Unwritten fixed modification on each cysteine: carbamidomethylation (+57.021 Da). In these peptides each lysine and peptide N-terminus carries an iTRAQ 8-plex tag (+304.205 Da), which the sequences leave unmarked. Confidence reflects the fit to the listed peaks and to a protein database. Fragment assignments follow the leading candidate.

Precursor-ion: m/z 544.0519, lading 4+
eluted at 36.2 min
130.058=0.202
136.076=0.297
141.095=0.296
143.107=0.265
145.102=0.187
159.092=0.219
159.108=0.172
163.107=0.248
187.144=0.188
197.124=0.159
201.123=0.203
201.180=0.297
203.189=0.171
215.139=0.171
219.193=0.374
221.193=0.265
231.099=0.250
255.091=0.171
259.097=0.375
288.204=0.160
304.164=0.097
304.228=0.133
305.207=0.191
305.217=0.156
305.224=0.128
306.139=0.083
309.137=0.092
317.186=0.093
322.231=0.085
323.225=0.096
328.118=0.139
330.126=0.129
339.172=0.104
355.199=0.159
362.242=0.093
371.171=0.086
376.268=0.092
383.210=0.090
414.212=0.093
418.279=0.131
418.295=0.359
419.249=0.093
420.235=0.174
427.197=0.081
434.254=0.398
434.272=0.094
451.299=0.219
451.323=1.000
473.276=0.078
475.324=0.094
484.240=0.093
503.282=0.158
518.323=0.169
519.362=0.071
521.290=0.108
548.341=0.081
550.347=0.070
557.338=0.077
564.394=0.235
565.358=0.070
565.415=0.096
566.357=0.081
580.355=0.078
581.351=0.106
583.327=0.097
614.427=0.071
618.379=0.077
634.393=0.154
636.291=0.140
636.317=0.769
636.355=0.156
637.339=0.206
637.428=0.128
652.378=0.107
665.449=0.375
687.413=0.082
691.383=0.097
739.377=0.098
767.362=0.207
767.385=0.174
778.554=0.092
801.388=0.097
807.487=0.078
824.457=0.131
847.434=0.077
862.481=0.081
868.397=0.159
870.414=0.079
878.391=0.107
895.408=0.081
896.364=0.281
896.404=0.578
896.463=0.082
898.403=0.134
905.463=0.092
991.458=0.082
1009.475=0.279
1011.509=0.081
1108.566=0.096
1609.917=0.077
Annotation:
451.32: y1
564.39: y2
665.45: y3
434.25: b1
521.29: b2
636.32: b3
767.36: b4
896.40: b5
1009.48: b6
1108.57: b7
503.28: b2-H2O
878.39: b5-H2O
991.46: b6-H2O
305.22: cleaved tag
Peptide candidates:
- ESDMEIVEGTITLK 99%
Modifications: only the fixed ones; Elemental formula: C80[13C]14H161N21[15N]2O32S; Mass error: -1.1 ppm; Share of listed intensity explained: 27%; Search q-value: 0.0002; Organism: Arachis hypogaea; Residues whose order the peaks leave open: E8-I11

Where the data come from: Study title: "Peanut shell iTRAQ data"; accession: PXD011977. Taxon: Arachis hypogaea. Sample conditions: run type: fraction series; material: shell; extract: high-pH reversed-phase peptide fraction; itraq channels: mixed treatment conditions. The protease here was trypsin. What were the spectra measured on? TripleTOF 5600.